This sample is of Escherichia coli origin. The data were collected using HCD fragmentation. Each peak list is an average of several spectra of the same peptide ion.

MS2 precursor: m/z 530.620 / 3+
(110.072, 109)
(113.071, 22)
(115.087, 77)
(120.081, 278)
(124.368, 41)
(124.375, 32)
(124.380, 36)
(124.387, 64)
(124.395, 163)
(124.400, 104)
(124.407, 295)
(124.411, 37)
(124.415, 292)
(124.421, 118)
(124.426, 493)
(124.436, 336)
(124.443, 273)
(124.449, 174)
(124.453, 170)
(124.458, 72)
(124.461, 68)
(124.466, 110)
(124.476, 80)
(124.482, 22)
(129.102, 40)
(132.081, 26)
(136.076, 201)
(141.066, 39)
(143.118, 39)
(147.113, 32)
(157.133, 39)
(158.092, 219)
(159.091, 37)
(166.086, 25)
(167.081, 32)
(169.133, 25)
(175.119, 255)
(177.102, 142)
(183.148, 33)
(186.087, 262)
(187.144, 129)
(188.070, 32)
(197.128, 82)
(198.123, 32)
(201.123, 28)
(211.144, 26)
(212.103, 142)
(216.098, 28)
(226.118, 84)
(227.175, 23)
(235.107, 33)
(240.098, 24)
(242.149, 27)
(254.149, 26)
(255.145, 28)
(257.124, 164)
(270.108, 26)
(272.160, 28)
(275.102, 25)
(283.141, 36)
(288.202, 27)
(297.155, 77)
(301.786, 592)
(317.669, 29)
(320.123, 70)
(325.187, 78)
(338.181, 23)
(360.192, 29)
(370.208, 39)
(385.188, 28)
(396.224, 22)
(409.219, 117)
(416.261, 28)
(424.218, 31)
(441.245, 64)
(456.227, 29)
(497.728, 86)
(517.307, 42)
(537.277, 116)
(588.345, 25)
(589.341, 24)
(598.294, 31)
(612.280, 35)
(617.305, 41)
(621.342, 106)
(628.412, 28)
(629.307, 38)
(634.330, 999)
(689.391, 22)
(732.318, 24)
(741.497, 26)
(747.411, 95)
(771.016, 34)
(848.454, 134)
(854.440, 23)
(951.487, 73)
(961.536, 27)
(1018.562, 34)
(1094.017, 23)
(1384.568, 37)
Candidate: NAALAMGLTLPQAYR
Reliability: 0.99
Mods: none; Protein: Glutamate/aspartate import permease protein GltJ (gltJ, P0AER3); Organism: Escherichia coli; Stretches of unproven order: N1-A2
Peak labels: imm(Y) (136.076), a2 (158.092), y1 (175.119), b2 (186.087), b3-NH3 (240.098), internal GLT-H2O (254.149), b3 (257.124), internal GLT (272.160), internal PQA (297.155), y5++ (317.669), y2 (338.181), b4 (370.208), y3 (409.219), b5-NH3 (424.218), b5 (441.245), y4 (537.277), b7-NH3 (612.280), y5-NH3 (617.305), b7 (629.307), y5 (634.330), y6 (747.411), y7 (848.454), y8 (961.536), y9 (1018.562)